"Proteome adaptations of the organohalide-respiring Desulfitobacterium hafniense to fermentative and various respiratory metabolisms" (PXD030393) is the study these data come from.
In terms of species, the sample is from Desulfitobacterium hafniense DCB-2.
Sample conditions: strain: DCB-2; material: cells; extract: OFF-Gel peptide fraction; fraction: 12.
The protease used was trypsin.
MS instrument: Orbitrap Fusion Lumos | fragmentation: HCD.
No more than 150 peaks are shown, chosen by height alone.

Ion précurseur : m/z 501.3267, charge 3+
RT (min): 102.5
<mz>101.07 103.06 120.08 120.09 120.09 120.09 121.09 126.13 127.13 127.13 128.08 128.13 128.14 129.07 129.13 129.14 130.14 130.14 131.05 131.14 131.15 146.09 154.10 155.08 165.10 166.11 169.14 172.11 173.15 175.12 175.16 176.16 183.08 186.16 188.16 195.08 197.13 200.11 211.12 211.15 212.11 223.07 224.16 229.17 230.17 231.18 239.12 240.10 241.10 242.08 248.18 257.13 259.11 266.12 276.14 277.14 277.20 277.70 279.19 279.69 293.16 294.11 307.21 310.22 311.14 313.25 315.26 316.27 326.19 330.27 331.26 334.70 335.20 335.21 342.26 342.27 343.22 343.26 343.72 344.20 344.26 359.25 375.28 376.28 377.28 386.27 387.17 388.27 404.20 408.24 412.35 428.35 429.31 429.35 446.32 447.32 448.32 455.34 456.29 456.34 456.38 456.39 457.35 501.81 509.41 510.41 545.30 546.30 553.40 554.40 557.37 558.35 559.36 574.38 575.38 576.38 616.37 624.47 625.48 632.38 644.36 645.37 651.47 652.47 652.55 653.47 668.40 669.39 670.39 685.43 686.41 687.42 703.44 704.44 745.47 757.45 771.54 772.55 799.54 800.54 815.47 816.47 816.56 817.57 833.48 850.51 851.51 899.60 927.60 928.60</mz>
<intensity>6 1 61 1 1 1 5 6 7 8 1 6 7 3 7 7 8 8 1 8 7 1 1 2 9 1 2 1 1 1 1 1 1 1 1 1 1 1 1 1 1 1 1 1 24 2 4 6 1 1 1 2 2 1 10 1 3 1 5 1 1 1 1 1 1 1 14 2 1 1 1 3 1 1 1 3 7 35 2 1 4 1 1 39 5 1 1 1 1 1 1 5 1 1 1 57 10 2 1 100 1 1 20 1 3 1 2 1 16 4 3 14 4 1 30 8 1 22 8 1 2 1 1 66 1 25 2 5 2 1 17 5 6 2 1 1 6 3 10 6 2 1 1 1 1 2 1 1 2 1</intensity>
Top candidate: [TMT6plex]-ILPVFQQAK[TMT6plex]
Certainty: 99%
Explained intensity: 86%
Bonds covered: 8 of 8
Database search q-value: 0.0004
Source protein: Band 7 protein (Dhaf_3314, B8G2I2)
Position in protein: 66-74
Organism: Desulfitobacterium hafniense
Measured neutral mass: 1500.958 Da
Specificity: one end was not made by the enzyme
Residues the ladder does not order: none
Assignments:
456.34  b2
652.47  b4
120.08  imm. F
447.32  y2
376.28  y1
343.26  b1
575.38  y3
653.47  b4 13C
230.17  whole tag
624.47  a4
457.35  b2 13C
686.41  y4-NH3
553.40  b3
558.35  y3-NH3
315.26  a1
799.54  b5
276.14  int FQ
448.32  y2 13C
130.14  reporter ion
131.14  reporter ion
576.38  y3 13C
127.13  reporter ion
625.48  a4 13C
130.14  reporter ion
128.14  reporter ion
127.13  reporter ion
129.13  reporter ion
131.15  reporter ion
129.14  reporter ion
128.13  reporter ion
703.44  y4
771.54  a5
800.54  b5 13C
101.07  imm. Q
126.13  reporter ion
687.42  y4-NH3 13C
377.28  y1 13C
428.35  a2
554.40  b3 13C
344.26  b1 13C
559.36  y3-NH3 13C
557.37  y3-H2O
772.55  a5 13C
704.44  y4 13C
927.60  b6
850.51  y5
169.14  int PV-CO
257.13  int QQ
316.27  a1 13C
231.18  whole tag 13C
928.60  b6 13C
197.13  int PV
277.14  int FQ 13C
685.43  y4-H2O
851.51  y5 13C
224.16  y2++
429.35  a2 13C
833.48  y5-NH3
359.25  y1-NH3
211.15  int LP
172.11  int QA-CO
310.22  int LPV
344.20  int PVF
899.60  a6
404.20  int FQQ
200.11  int QA
429.31  y2-H2O